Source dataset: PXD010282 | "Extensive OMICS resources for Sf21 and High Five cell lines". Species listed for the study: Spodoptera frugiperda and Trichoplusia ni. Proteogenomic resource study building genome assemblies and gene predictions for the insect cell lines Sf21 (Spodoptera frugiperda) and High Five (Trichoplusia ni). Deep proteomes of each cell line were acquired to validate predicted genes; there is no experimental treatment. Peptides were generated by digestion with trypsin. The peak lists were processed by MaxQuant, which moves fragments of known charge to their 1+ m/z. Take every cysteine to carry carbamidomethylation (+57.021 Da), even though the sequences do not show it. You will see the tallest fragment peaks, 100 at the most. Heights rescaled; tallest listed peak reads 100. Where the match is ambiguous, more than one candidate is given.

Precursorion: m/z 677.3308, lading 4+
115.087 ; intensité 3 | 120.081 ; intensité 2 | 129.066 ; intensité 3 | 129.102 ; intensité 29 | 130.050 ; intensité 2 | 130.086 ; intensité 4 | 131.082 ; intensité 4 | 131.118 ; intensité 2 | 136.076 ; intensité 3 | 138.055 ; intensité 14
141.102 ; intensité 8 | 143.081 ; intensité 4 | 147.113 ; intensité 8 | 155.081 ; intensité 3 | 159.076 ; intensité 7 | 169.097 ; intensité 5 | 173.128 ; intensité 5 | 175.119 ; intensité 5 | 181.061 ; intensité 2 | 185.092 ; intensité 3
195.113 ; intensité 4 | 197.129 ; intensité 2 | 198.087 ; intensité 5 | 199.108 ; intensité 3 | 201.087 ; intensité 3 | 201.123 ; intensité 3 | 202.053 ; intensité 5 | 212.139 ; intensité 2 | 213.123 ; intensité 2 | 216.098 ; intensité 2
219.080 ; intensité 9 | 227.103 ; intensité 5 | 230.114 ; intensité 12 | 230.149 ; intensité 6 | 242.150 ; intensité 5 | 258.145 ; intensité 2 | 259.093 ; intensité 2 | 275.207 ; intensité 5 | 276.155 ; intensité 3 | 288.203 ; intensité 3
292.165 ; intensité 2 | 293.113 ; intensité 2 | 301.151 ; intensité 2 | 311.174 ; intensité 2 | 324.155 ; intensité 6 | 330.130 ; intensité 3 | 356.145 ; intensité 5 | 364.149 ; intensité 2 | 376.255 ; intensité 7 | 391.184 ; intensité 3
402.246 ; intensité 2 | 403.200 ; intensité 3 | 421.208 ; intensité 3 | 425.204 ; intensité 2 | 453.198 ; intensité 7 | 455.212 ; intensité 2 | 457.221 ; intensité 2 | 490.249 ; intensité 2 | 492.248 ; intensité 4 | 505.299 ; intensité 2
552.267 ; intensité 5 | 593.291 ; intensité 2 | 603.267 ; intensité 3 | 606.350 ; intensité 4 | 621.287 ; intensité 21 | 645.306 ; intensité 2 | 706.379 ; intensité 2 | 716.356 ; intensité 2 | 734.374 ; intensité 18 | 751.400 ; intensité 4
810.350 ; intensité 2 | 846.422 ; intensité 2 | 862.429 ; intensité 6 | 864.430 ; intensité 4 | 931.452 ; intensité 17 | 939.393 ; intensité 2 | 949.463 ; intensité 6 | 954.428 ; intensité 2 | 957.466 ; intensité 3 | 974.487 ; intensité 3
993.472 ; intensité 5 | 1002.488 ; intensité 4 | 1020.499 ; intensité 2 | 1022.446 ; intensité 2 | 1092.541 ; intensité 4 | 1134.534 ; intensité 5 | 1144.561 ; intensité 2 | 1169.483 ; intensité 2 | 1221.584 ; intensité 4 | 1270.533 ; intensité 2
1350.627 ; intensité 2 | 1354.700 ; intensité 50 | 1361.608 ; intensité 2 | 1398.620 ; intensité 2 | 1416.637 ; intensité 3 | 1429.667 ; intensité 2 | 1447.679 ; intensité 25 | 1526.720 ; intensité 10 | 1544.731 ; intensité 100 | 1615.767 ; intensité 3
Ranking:
* KYEAELQSAAAPPEEVEEETETKK, 0.99
Modified residues: none | Chemical formula: C116H184N28O46 | Precursor mass error: +0.8 ppm | Measured neutral mass: 2705.294 Da | Residues the ladder does not order: none
Annotation: internal-AA-CO (115.087), y1-H2O (129.102), y1-NH3 (130.086), internal-SA-CO (131.082), Imm-Y (136.076), internal-AP-CO (141.102), internal-AA (143.081), y1 (147.113), internal-SA (159.076), internal-AP (169.097), internal-PP (195.113), internal-QS-H2O (198.087), internal-PE-CO (199.108), internal-EA (201.087), internal-TK-H2O (212.139), internal-QS (216.098), internal-PE (227.103), internal-SAA (230.114), internal-TK (230.149), internal-LQ (242.150), internal-EE (259.093), y2 (275.207), b2 (292.165), internal-YE (293.113), internal-SAAA (301.151), internal-PPE (324.155), internal-EAE (330.130), internal-PEE (356.145), internal-YEA (364.149), y3 (376.255), b3-H2O (403.200), b3 (421.208), internal-PPEE (453.198), internal-PEEV (455.212), b4 (492.248), y4 (505.299), internal-PPEEV (552.267), a5 (593.291), y5 (606.350), b5 (621.287), y23++++ (645.306), a6 (706.379), b6-H2O (716.356), b6 (734.374), y7-H2O (846.422), b7 (862.429), y7 (864.430), b8-H2O (931.452), b8 (949.463), y8 (993.472), b9-H2O (1002.488), b9 (1020.499), y9 (1092.541), b11-H2O (1144.561), y10 (1221.584), y11 (1350.627), y12-H2O (1429.667), y12 (1447.679), y13-H2O (1526.720), y13 (1544.731), y14 (1615.767)